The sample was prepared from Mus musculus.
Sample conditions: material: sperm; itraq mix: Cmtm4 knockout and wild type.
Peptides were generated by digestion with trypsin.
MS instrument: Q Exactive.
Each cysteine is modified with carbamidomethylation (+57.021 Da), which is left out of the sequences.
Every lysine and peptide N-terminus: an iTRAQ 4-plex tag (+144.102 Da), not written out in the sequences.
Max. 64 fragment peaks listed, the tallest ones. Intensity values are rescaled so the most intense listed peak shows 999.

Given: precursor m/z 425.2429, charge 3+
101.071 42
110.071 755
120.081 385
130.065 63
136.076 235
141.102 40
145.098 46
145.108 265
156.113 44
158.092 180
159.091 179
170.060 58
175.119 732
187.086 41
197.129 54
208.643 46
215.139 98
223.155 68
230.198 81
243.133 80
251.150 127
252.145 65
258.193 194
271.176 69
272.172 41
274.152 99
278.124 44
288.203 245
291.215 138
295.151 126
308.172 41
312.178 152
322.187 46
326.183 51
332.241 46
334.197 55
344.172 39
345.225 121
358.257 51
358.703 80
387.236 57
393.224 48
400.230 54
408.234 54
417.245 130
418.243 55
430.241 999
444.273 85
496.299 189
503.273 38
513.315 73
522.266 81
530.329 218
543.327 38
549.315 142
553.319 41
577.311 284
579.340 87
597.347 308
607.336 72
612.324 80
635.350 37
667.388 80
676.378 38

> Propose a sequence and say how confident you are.
IWYHLEIR - 99%

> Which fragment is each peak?
y1 = 175.119, y2 = 288.203, y3 = 417.245, y4 = 530.329, y5 = 667.388, y5^2+ = 334.197, b1 = 258.193, b2 = 444.273, b3 = 607.336, y1-NH3 = 158.092, y2-NH3 = 271.176, a1 = 230.198, a3 = 579.340, immonium H = 110.071, immonium Y = 136.076, immonium W = 159.091, whole tag = 145.108

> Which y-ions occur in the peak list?
y1, y2, y3, y4 and y5.

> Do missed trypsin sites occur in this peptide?
No.